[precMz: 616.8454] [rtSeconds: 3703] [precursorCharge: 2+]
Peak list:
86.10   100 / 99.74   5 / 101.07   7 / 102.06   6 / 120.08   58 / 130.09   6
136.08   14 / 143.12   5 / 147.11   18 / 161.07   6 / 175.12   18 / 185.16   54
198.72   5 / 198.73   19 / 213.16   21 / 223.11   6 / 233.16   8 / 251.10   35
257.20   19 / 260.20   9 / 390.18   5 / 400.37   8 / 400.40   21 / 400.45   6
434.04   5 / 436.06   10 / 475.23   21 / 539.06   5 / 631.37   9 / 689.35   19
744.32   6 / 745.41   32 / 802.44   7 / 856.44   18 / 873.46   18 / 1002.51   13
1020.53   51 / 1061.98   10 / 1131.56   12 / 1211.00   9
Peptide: VLFQNLEELK
Confidence: 99%
Formula: C57H93N13O17
Share of listed intensity explained: 59%
Bond coverage: 6 of 9
From protein: Adenosine deaminase (A0A3Q0KEH2)
Position in protein: 36-45
Measured neutral mass: 1231.676 Da
Ions assigned: 86.10 is immonium L/I, 120.08 is immonium F, 185.16 is a2, 1020.53 is y8, 745.41 is y6, 213.16 is b2, 856.44 is y7-NH3, 147.11 is y1, 873.46 is y7, 260.20 is y2, 631.37 is y5, 101.07 is immonium Q, 102.06 is immonium E, 130.09 is y1-NH3, 390.18 is int(FQN)

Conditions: Species sampled: Schistosoma mansoni. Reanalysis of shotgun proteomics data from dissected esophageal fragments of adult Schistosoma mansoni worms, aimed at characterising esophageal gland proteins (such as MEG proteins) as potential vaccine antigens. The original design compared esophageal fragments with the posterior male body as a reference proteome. Sample conditions: material: esophageal fragment of adult worm; time: adult, 45 days after mouse infection. Proteolytic enzyme: trypsin. Acquired on Q Exactive HF.